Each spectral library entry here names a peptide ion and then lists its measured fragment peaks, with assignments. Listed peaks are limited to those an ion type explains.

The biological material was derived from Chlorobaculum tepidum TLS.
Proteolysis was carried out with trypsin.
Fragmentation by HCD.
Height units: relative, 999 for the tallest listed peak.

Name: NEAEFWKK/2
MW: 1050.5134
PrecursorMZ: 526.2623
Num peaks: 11
216.098 631 a2+
226.082 391 b2-H2O+
244.092 556 b2+
275.208 341 y2+
315.129 161 b3+
460.236 250 y7-H2O++
461.288 229 y3+
608.356 324 y4+
737.399 489 y5+
808.436 999 y6+
937.478 203 y7+
Reliability: 99%

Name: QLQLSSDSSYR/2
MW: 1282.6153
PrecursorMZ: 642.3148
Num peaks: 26
214.155 306 a2+
224.139 252 b2-H2O+
225.123 196 b2-NH3+
242.150 233 b2+
321.155 36 y2-NH3+
352.198 153 b3-H2O+
353.182 527 b3-NH3+
370.209 151 b3+
408.187 29 y3-NH3+
416.213 36 int(QLSS)
425.215 44 y3+
465.281 51 b4-H2O+
495.221 34 y4-NH3+
512.247 359 y4+
512.739 83 y9-H2O++
627.274 116 y5+
633.310 409 p-H2O++
714.305 349 y6+
783.329 42 y7-H2O+
801.337 999 y7+
896.405 45 y8-H2O+
914.421 677 y8+
1024.470 79 y9-H2O+
1025.454 203 y9-NH3+
1042.480 575 y9+
1155.564 64 y10+
Reliability: 99%

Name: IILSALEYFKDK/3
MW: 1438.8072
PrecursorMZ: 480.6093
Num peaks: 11
199.180 999 a2+
227.175 339 b2+
254.150 429 int(LSA-H2O)
262.140 194 y2+
272.160 234 int(LSA)
390.235 265 y3+
537.302 187 y4+
700.368 404 y5+
829.410 635 y6+
942.494 301 y7+
1100.559 445 y9+
Reliability: 99%

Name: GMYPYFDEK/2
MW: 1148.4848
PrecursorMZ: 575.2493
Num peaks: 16
189.069 100 b2+
233.128 259 int(YP-CO)
245.076 35 int(DE)
258.144 173 y2-H2O+
261.123 270 int(YP)
263.103 52 int(FD)
276.155 196 y2+
391.182 139 y3+
399.687 185 y6++
408.191 80 int(PYF)
523.218 283 int(PYFD)
538.250 272 y4+
652.261 85 int(PYFDE)
701.314 316 y5+
798.366 999 y6+
961.429 199 y7+
Reliability: 99%

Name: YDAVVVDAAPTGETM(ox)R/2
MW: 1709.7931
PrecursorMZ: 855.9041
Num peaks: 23
251.102 125 a2+
279.098 931 b2+
286.140 318 int(DAV)
314.171 101 int(VVD)
350.135 999 b3+
357.179 86 int(VDAA)
359.203 114 y3-CH4SO+
385.209 153 int(DAVV)
421.209 258 a4+
449.204 403 b4+
548.275 95 b5+
743.370 967 y7-CH4SO+
807.369 419 y7+
814.408 334 y8-CH4SO+
878.405 187 y8+
885.444 685 y9-CH4SO+
949.439 114 y9+
1000.473 691 y10-CH4SO+
1064.468 269 y10+
1099.542 829 y11-CH4SO+
1163.537 196 y11+
1198.613 643 y12-CH4SO+
1262.609 200 y12+
Reliability: 99%